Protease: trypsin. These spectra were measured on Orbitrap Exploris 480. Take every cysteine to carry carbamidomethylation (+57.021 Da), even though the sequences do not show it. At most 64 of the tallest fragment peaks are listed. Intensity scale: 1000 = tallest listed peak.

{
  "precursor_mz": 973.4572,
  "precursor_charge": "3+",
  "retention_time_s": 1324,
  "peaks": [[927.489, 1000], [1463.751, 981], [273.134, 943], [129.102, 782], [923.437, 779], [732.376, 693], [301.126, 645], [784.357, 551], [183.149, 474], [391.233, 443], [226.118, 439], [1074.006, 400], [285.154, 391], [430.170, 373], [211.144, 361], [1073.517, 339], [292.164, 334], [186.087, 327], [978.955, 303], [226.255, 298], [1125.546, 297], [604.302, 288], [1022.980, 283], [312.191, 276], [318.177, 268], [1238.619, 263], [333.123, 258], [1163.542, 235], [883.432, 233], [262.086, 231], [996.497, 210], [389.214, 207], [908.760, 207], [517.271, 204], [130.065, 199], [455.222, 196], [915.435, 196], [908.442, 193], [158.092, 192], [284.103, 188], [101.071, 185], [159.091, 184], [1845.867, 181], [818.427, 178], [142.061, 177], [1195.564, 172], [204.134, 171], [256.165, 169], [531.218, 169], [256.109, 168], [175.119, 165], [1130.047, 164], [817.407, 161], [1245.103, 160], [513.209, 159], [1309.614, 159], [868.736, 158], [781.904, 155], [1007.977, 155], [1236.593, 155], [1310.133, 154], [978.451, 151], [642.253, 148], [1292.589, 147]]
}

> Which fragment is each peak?
ion	m/z
immonium Q	101.07
y1-18	129.10
immonium W	159.09
y2	204.13
a2	273.13
b2-17	284.10
b2	301.13
y3	318.18
int. CAT	333.12
y4	389.21
b3	430.17
int. PDGGK	455.22
b4-18	513.21
y6	517.27
b4	531.22
y7	604.30
b5-18	642.25
y17^2+	817.41
y9	818.43
y19^2+	923.44
y20-18^2+	978.45
y20-17^2+	978.96
y21^2+	1022.98
y22^2+	1073.52
y23^2+	1130.05
y12	1163.54
y25-17^2+	1236.59
y25^2+	1245.10
y13	1292.59
y26^2+	1309.61
y19	1845.87

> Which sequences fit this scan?
NWETEITAQPDGGKVENCATLSGAANGK
Match probability: 99%

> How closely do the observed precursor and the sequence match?
The deviation from the calculated m/z of 973.4577 is -0.5 ppm.

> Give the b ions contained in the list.
b2, b3 and b4.

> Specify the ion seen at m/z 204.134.
The signal at m/z 204.134 corresponds to y2, namely the last 2 residues (GK), charge 1+.

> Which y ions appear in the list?
y2, y3, y4, y6, y7, y9, y12, y13, y17, y19, y21, y22, y23, y25 and y26.